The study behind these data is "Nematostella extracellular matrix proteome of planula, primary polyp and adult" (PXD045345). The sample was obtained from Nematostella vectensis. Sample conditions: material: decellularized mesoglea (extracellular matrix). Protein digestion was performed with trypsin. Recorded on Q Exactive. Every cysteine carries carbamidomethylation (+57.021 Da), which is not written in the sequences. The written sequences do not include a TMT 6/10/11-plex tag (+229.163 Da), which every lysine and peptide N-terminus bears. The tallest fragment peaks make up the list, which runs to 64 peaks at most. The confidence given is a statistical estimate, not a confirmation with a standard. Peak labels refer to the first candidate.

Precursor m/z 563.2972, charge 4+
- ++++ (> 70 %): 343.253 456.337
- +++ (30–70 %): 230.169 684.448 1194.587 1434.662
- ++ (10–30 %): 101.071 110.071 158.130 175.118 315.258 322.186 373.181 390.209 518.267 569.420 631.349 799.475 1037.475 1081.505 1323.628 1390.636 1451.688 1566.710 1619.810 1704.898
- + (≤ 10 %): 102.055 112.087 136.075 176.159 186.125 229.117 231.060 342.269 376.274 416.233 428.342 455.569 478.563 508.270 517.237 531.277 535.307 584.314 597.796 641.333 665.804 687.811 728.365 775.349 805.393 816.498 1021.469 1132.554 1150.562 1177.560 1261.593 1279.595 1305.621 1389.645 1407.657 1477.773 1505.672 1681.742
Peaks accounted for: none made
First choice: unidentified
Neutral mass: 2249.160 Da